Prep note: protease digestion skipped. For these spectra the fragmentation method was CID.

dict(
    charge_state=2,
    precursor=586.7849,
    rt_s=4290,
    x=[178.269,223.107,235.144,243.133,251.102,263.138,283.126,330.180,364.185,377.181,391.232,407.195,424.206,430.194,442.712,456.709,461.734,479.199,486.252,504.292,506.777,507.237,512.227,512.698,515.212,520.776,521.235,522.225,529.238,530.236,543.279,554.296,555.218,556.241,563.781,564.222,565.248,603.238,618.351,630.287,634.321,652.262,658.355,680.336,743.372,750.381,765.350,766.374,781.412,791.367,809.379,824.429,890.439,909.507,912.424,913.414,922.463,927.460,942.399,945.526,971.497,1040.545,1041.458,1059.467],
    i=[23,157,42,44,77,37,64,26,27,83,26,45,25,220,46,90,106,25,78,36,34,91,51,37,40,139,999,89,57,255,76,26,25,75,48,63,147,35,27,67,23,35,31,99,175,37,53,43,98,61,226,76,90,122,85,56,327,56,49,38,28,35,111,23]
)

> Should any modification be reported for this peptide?
Yes. On the peptide: oxidation on M7.

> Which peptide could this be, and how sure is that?
1. VYFENLM[+15.9949]QL (confidence 0.85)

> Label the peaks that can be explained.
407.195,y3
634.321,y5
263.138,b2
766.374,b6
913.414,b7
1041.458,b8
243.133,y2-17
521.235,b4-18
235.144,a2
Probably co-isolated: VYKYPFELI (2+), giving b3 391.232, b4 554.296, y5 618.351, y6 781.412, y7 909.507, b7 927.460, b8 1040.545